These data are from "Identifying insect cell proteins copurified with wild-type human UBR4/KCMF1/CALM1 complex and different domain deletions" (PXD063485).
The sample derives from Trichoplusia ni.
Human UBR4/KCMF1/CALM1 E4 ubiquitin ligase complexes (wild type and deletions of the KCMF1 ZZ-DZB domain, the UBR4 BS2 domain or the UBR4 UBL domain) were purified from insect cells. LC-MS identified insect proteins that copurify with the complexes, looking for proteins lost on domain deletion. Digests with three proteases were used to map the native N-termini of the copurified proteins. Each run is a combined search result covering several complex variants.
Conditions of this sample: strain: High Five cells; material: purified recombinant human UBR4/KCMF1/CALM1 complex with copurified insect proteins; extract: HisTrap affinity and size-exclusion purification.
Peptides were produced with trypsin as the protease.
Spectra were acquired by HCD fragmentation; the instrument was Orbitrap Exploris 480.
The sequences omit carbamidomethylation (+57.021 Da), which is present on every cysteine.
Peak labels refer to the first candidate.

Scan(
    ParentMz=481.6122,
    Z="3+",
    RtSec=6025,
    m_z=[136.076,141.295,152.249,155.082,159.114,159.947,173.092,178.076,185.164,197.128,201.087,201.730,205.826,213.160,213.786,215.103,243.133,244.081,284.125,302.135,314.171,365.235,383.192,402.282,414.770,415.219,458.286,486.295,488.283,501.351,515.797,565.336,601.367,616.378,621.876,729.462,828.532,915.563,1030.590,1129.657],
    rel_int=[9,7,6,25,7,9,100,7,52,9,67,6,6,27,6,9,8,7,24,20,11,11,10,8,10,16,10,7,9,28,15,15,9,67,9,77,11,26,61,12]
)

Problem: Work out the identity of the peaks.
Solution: 402.282: y3; 501.351: y4; 616.378: y5; 729.462: y6; 365.235: y6++; 828.532: y7; 414.770: y7++; 915.563: y8; 458.286: y8++; 1030.590: y9; 515.797: y9++; 1129.657: y10; 565.336: y10++; 621.876: y11++; 201.087: b2; 314.171: b3; 173.092: a2; 185.164: internal-LV-CO; 213.160: internal-LV; 215.103: internal-VD; 243.133: internal-EL; 284.125: internal-VDS-H2O; 302.135: internal-VDS; 415.219: internal-LVDS

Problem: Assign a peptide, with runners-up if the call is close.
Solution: AELVDSVLDVVRK
Probability correct: 0.99

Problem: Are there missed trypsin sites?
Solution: The enzyme failed to cut after R12, giving a count of 1.